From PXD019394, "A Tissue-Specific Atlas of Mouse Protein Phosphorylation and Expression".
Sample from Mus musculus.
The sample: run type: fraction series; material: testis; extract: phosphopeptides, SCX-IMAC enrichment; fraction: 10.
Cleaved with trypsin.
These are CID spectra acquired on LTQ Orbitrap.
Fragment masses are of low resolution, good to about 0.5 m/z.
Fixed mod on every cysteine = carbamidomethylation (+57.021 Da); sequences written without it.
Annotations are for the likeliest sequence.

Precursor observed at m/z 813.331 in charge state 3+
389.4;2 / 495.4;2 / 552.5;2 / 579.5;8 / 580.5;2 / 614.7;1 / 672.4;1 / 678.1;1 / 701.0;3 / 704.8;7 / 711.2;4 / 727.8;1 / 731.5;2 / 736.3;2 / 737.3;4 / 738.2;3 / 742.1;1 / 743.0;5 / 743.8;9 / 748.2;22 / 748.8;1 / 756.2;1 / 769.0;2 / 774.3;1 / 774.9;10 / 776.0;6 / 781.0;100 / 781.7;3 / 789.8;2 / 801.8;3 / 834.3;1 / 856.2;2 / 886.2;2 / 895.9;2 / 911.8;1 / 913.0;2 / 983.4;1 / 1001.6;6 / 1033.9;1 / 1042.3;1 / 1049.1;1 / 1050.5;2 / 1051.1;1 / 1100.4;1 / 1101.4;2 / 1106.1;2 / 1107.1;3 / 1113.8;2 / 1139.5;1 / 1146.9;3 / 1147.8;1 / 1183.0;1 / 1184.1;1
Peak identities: 389.4 y3 +NQK; 495.4 y8²⁺; 579.5 y10²⁺ +PA; 743.8 y18³⁺; 736.3 b7-H3PO4; 781.0 precursor-H3PO4³⁺
Rank 1: IPEPDS(+79.97)DEHT(+79.97)PAEDEVKNQK 99%
Formula: C95H150N26O45P2; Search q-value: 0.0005; Neutral mass: 2436.971 Da